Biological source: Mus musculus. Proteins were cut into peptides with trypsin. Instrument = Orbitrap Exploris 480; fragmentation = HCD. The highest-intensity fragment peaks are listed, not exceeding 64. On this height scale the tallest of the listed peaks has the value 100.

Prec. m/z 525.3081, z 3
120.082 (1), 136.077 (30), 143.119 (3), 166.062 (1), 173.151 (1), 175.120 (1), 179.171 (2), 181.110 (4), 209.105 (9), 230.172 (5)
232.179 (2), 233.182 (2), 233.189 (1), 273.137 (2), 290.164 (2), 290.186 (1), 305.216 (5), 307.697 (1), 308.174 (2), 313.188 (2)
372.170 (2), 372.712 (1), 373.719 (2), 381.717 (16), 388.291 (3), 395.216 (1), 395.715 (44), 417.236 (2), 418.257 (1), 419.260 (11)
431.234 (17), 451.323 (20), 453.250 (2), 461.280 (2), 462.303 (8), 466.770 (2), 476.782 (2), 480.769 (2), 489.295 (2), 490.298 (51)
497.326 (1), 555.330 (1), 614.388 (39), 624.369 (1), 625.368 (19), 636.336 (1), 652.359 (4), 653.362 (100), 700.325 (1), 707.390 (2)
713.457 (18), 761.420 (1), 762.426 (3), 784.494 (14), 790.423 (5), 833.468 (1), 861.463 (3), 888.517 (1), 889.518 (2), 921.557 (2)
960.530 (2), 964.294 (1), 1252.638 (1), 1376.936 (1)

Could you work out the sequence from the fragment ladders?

Neutral precursor mass: 1572.902 Da, from m/z 525.3081 at charge 3+.

The y ions, taken from the C-terminus, build up from water plus a proton (19.018):
y1 451.323: +432.305 = K(+304.21)
y2 614.388: +163.065 = Y
y3 713.457: +99.069 = V
y4 784.494: +71.037 = A
y5 921.557: +137.063 = H
Remaining mass between the last y ion and MH+: 652.35 = a gap, not read here

b series from the N-terminal end, starting value H+ (1.007):
b1 419.260: +418.253 = N with the terminal +304.21
b2 490.298: +71.038 = A
b3 653.362: +163.064 = Y
b4 790.423: +137.061 = H
b5 861.463: +71.040 = A
b6 960.530: +99.067 = V
Last b ion to whole peptide (MH+, less water): 595.37 = perhaps K(+304.21) + Y (order unknown)

Peptide matched to the spectrum: (tmtpro)-NAYHAVYK(tmtpro), computed mass 1572.891 Da.

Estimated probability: 0.99
Annotation: immonium Y (136.077), int HA-CO (181.110), int HA (209.105), tag ion (305.216), y2^2 (307.697), int HAV (308.174), int AYH (372.170), b4^2 (395.715), b1 (419.260), b5^2 (431.234), y1 (451.323), y5^2 (461.280), a2 (462.303), b6^2 (480.769), b2 (490.298), y2 (614.388), a3 (625.368), b3-NH3 (636.336), b3 (653.362), y3 (713.457), a4 (762.426), y4 (784.494), b4 (790.423), a5 (833.468), b5 (861.463), y5 (921.557), b6 (960.530)